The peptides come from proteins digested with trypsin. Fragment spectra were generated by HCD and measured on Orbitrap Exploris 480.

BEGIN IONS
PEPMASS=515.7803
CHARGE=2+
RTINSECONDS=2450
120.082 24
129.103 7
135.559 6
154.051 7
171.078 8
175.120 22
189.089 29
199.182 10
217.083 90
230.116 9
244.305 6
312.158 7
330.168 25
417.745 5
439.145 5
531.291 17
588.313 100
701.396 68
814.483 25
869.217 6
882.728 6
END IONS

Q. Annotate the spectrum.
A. y1 175.120 | a2 189.089 | b2 217.083 | b3-18 312.158 | b3 330.168 | y5 531.291 | y6 588.313 | y7 701.396 | y8 814.483

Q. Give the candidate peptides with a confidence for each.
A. SEILGGAIDR (confidence 99%)

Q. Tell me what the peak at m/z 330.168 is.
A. At m/z 330.168 the ion is b3, which denotes the first 3 residues (SEI), charge 1+.

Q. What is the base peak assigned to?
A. Ion: y6. m/z: 588.313. Corresponds to the last 6 residues (GGAIDR), charge 1+.

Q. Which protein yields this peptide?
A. Casein kinase II subunit beta-3 (CKB3, O81275), residues 16 to 25; it is shared, with other genes numbering 5.

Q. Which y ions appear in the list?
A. y1, y5, y6, y7 and y8.